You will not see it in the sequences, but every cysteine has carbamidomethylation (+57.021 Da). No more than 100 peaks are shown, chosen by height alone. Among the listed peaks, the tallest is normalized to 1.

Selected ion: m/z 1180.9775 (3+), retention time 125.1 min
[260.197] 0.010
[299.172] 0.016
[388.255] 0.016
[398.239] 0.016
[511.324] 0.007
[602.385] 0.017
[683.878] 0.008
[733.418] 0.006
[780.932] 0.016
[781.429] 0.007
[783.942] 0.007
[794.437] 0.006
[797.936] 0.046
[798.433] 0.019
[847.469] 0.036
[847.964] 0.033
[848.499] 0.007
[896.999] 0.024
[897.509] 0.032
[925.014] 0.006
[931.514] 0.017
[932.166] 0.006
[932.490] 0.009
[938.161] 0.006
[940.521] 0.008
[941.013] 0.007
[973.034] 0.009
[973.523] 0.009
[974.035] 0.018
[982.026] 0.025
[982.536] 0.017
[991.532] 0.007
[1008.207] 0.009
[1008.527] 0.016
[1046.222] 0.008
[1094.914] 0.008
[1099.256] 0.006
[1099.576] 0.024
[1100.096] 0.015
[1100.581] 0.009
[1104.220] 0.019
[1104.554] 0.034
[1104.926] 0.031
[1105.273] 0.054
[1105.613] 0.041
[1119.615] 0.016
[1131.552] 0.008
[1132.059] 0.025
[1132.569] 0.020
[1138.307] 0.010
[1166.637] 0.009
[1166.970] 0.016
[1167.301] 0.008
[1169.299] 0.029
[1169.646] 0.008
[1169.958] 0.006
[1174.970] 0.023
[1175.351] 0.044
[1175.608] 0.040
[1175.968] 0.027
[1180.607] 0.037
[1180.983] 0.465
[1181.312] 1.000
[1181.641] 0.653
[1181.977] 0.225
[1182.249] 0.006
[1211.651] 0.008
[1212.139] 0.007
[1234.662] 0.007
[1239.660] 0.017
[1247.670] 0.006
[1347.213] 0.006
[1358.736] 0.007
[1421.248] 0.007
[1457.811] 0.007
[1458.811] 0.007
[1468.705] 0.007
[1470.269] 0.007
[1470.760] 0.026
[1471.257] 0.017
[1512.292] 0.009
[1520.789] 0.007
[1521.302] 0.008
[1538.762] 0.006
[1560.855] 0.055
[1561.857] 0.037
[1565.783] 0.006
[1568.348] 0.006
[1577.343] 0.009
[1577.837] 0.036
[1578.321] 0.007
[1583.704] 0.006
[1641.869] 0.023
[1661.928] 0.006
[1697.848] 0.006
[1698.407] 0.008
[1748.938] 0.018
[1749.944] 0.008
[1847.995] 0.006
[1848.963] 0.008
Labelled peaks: 260.197 -> y2, 388.255 -> y3, 602.385 -> y5, 1234.662 -> y11, 1560.855 -> y14, 780.932 -> y14++, 1661.928 -> y15, 1748.938 -> y16, 1847.995 -> y17, 974.035 -> y18++, 1358.736 -> b12, 1457.811 -> b13, 797.936 -> b14++, 847.469 -> b15++, 896.999 -> b16++, 940.521 -> b17++, 1211.651 -> b22++, 1347.213 -> b25++, 1470.269 -> b27++, 1520.789 -> b28++, 1577.343 -> b29++, 1577.837 -> b14-NH3, 931.514 -> b17-H2O++, 982.026 -> b18-H2O++, 1512.292 -> b28-NH3++, 1568.348 -> b29-H2O++, 1174.970 -> p-H2O+++, 1180.983 -> p+++, 781.429 -> y14++ iso1, 798.433 -> b14++ iso1, 847.964 -> b15++ iso1, 897.509 -> b16++ iso1, 982.536 -> b18-H2O++ iso1, 1181.312 -> p+++ iso1, 1181.641 -> p+++ iso2, 1181.977 -> p+++ iso3, 1458.811 -> b13 iso1, 1521.302 -> b28++ iso1, 1561.857 -> y14 iso1, 1749.944 -> y16 iso1
Likeliest peptide: EVPVLSTLFRSEVHVVSTPTKDAAEFVTIQLK, probability 98%
Mods: none
Calculated mass: 3539.9239 Da
Share of listed intensity explained: 77%
Protein's organism: Nematostella vectensis

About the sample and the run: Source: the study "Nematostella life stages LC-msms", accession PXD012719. Sample species: Nematostella vectensis. The peptides come from proteins digested with trypsin. The spectra come from Q Exactive, and fragmentation was by HCD.